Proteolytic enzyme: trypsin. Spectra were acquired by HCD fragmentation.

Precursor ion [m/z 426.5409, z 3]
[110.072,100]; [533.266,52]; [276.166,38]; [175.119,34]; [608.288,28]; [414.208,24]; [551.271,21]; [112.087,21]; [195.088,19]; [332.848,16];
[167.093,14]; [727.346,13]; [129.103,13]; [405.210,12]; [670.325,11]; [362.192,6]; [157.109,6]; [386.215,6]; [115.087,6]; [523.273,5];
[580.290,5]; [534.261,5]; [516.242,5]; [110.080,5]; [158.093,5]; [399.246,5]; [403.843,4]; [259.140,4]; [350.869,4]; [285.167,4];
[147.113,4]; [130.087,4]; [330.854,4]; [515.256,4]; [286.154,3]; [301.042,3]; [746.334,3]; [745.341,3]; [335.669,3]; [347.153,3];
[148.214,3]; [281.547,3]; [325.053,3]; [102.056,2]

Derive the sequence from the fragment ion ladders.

Converting the precursor at m/z 426.5409 (3+) to neutral mass gives 1276.601 Da.

y series, C-terminal end first, starting from the mass of water plus a proton (19.018):
y1 175.119: +156.101 = R
y2 276.166: +101.047 = T
y3 405.210: +129.044 = E
y4 533.266: +128.056 = Q
y5 670.325: +137.059 = H
y6 727.346: +57.021 = G
Gap between the last y ion and the whole peptide (MH+): 550.26 = an unread stretch

b-ion ladder, read starting at the N-terminus, from a single proton (1.007):
b2 285.167: +284.160 = perhaps Q + R (order unknown)
b3 414.208: +129.041 = E
b4 551.271: +137.063 = H
b5 608.288: +57.017 = G
b6 745.341: +137.053 = H

That gives {284.160}EHGHQETR; these steps do not settle the rest.

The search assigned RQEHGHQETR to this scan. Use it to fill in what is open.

RQ accounts for the 284.160 gap (calc. 284.160).
Peptide mass: 1276.602 Da (calculated).

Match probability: 0.99
Matched peaks: 102.056 imm. E, 110.072 imm. H, 112.087 imm. R-NH3, 157.109 y1-H2O, 158.093 y1-NH3, 167.093 int. HG-CO, 175.119 y1, 195.088 int. HG, 259.140 y2-NH3, 276.166 y2, 285.167 b2, 335.669 y5^2, 386.215 a3, 405.210 y3, 414.208 b3, 515.256 y4-H2O, 516.242 y4-NH3, 523.273 a4, 533.266 y4, 551.271 b4, 580.290 a5, 608.288 b5, 670.325 y5, 727.346 y6, 745.341 b6